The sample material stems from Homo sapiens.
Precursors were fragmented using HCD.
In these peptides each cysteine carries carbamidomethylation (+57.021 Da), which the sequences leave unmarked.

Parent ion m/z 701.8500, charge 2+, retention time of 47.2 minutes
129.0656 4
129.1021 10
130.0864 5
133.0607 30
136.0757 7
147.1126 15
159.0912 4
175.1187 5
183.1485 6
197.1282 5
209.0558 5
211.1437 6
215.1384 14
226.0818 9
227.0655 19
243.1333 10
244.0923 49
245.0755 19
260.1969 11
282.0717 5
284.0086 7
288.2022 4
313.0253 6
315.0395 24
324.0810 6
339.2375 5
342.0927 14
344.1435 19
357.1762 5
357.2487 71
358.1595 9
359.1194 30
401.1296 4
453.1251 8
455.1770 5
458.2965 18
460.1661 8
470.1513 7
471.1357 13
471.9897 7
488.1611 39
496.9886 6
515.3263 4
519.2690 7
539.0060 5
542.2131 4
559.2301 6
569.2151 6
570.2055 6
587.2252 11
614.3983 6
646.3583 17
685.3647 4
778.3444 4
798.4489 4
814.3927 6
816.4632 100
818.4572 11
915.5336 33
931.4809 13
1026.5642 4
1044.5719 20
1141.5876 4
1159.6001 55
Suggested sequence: DQDEVLGGMTPLK [0.99]
Matched intensity: 72%
Bonds covered: 9 of 12
Source protein: N-acetylglucosamine-6-sulfatase (GNS, P15586)
Location: 56-68
Protein's organism: Homo sapiens
Peak assignments:
129.0656 4 unassigned
129.1021 10 y1-H2O
130.0864 5 y1-NH3
133.0607 30 unassigned
136.0757 7 unassigned
147.1126 15 y1
159.0912 4 unassigned
175.1187 5 unassigned
183.1485 6 int PL-CO
197.1282 5 unassigned
209.0558 5 unassigned
211.1437 6 int PL
215.1384 14 unassigned
226.0818 9 b2-H2O
227.0655 19 b2-NH3
243.1333 10 unassigned
244.0923 49 b2
245.0755 19 int DE
260.1969 11 y2
282.0717 5 unassigned
284.0086 7 unassigned
288.2022 4 unassigned
313.0253 6 unassigned
315.0395 24 unassigned
324.0810 6 unassigned
339.2375 5 y3-H2O
342.0927 14 b3-NH3
344.1435 19 int DEV
357.1762 5 unassigned
357.2487 71 y3
358.1595 9 unassigned
359.1194 30 b3
401.1296 4 unassigned
453.1251 8 unassigned
455.1770 5 unassigned
458.2965 18 y4
460.1661 8 a4
470.1513 7 b4-H2O
471.1357 13 b4-NH3
471.9897 7 unassigned
488.1611 39 b4
496.9886 6 unassigned
515.3263 4 unassigned
519.2690 7 unassigned
539.0060 5 unassigned
542.2131 4 unassigned
559.2301 6 unassigned
569.2151 6 b5-H2O
570.2055 6 b5-NH3
587.2252 11 b5
614.3983 6 unassigned
646.3583 17 y6
685.3647 4 y7-H2O
778.3444 4 unassigned
798.4489 4 y8-H2O
814.3927 6 unassigned
816.4632 100 y8
818.4572 11 unassigned
915.5336 33 y9
931.4809 13 unassigned
1026.5642 4 y10-H2O
1044.5719 20 y10
1141.5876 4 y11-H2O
1159.6001 55 y11